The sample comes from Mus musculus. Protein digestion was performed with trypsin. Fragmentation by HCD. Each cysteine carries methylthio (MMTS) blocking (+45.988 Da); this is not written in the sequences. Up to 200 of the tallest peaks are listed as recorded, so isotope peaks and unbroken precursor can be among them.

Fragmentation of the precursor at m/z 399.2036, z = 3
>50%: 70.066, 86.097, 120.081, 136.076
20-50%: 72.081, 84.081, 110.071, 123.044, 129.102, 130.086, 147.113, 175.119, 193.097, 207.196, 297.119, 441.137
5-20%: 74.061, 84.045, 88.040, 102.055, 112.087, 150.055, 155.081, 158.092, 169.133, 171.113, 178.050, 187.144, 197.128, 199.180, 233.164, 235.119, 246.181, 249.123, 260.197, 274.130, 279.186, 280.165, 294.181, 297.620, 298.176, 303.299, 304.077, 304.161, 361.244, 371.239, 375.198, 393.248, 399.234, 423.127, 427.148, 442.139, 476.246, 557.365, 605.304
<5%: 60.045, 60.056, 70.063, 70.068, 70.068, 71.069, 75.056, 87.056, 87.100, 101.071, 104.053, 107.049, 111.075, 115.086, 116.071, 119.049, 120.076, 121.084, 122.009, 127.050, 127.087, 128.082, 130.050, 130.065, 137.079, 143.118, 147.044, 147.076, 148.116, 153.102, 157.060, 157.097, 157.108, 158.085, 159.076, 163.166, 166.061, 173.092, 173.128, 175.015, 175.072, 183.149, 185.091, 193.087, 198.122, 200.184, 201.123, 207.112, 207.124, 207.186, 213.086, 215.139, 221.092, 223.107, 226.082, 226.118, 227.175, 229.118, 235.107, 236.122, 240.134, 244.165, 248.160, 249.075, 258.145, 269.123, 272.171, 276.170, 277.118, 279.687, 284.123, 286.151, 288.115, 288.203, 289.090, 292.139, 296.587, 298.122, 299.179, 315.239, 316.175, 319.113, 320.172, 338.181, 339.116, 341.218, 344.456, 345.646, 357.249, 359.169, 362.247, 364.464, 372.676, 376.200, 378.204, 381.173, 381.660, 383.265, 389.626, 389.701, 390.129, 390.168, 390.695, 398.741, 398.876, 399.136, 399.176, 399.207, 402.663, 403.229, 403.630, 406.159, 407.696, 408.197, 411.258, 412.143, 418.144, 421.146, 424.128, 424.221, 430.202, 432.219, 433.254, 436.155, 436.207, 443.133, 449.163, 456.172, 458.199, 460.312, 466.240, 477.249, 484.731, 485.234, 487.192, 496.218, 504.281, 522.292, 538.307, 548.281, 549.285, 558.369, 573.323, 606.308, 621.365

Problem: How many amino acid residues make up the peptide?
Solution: 11 residues in total.

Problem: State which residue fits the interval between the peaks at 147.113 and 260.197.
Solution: The residue mass of leucine or isoleucine (L/I) is 113.084, which matches the gap of 113.084.

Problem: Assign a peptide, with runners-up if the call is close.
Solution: HPGCPTPVTIK
Conf.: 99%

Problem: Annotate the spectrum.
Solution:
ion	m/z
immonium P	70.066
immonium P 13C	71.069
immonium V	72.081
y1^2	74.061
immonium K-NH3	84.081
immonium L/I	86.097
immonium L/I 13C	87.100
immonium H	110.071
immonium H 13C	111.075
y1-H2O	129.102
y1-NH3	130.086
y1	147.113
y1 13C	148.116
a2	207.124
b2	235.119
b2 13C	236.122
y2	260.197
b3-H2O	274.130
y5^2	279.186
y5^2 13C	279.687
TPV-H2O internal	280.165
b3	292.139
TPV internal	298.176
TPV internal 13C	299.179
PGC internal	304.077
y3	361.244
y3 13C	362.247
PVTI internal	411.258
b4-H2O	423.127
b4-H2O 13C	424.128
b4	441.137
b4 13C	442.139
y4	460.312
y5	557.365
y5 13C	558.369